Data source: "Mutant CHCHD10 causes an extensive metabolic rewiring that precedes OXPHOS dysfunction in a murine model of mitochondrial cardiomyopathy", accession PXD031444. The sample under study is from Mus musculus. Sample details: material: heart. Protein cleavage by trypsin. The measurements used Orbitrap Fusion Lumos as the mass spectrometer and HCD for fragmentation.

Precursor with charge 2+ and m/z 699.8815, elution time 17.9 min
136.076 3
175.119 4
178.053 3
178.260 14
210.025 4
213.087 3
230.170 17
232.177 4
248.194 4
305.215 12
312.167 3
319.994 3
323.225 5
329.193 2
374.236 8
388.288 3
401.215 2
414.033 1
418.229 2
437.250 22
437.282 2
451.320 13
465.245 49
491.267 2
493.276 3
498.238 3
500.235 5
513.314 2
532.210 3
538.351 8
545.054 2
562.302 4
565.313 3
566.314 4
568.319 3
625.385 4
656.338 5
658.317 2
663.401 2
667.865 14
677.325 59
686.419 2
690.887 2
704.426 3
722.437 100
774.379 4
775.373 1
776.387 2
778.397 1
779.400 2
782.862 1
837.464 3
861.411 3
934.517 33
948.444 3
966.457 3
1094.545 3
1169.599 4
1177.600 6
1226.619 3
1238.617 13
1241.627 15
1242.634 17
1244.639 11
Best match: (tmtpro)-C(cam)PDPSSK(tmtpro) (0.99)
Modifications: a TMTpro tag on the N-terminus, carbamidomethylation on C1 and a TMTpro tag on K7; Chemical formula: C47[13C]14H101N11[15N]4O19S; Cleavages seen: 6 of 6; Species: Mus musculus; Neutral mass: 1397.748 Da; Residues whose order the peaks leave open: none
Interpreted peaks:
213.087 internal PD
305.215 tag ion
437.250 a1
451.320 y1
465.245 b1
538.351 y2
562.302 b2
625.385 y3
677.325 b3
704.426 y4-18
722.437 y4
774.379 b4
837.464 y5
861.411 b5
934.517 y6
948.444 b6